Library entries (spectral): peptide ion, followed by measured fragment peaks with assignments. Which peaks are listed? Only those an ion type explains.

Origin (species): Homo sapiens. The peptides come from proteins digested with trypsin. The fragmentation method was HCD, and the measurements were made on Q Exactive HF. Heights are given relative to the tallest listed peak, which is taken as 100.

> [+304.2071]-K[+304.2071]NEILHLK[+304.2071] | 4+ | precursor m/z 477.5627
102.055 3 imm(E)
110.072 100 imm(H)
223.156 8 int. LH-CO
251.150 8 int. LH
305.215 11 whole tag
351.235 9 y3^2+
369.261 3 b1^2+
426.284 9 b2^2+
451.320 49 y1
490.805 51 b3^2+
547.347 41 b4^2+
564.405 39 y2
603.890 31 b5^2+
672.421 3 b6^2+
701.464 12 y3
814.552 3 y4
Probability: 0.99

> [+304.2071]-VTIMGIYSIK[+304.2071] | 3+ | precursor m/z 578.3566
104.053 21 imm(M)
136.076 73 imm(Y)
223.108 5 int. YS-CO
233.092 5 int. YS-H2O
251.103 6 int. YS
305.214 10 whole tag
376.287 9 a1
404.283 23 b1
451.320 100 y1
487.322 6 b2-H2O
505.330 27 b2
564.404 28 y2
600.404 12 b3-H2O
618.415 49 b3
651.437 40 y3
749.455 23 b4
806.477 90 b5
814.500 12 y4
891.563 12 a6
919.560 17 b6
Probability: 0.99

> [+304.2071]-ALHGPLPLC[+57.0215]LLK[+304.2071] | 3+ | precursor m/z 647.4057
110.072 41 imm(H)
155.082 16 int. GP
183.149 30 int. PL-CO
211.144 12 int. PL
305.214 27 whole tag
313.701 19 b3^2+
342.211 58 b4^2+
371.175 22 int. PLC[+57.0215]
376.251 34 b1
390.738 19 b5^2+
447.280 34 b6^2+
451.320 100 y1
489.336 61 b2
564.404 67 y2
598.399 15 a3
626.395 30 b3
677.486 20 y3
683.416 27 b4
837.518 23 y4
865.557 13 a6
893.549 16 b6
1047.656 19 y6
Probability: 0.99

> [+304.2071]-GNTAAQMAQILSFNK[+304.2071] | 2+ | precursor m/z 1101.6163
305.215 45 whole tag
362.236 20 b1
451.320 82 y1
476.279 27 b2
549.333 11 a3
565.364 69 y2
577.327 41 b3
620.370 16 a4
648.365 70 b4
691.407 9 a5
712.432 47 y3
719.402 66 b5
799.465 100 y4
819.466 11 a6
847.460 90 b6
912.549 70 y5
978.502 53 b7
1025.634 30 y6
1049.539 49 b8
1093.105 29 p-NH3^2+
1153.693 19 y7
1177.598 67 b9
1224.731 24 y8
1290.682 42 b10
1355.770 15 y9
1403.766 29 b11
Probability: 0.99

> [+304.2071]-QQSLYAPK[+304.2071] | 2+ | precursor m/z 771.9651
305.215 32 whole tag
405.280 8 a1
433.273 32 b1
451.320 40 y1
548.373 100 y2
561.332 17 b2
619.411 26 y3
648.365 23 b3
733.453 9 a4
761.448 33 b4
782.474 12 y4
896.513 9 a5
924.512 40 b5
982.594 7 y6
995.549 35 b6
Probability: 0.90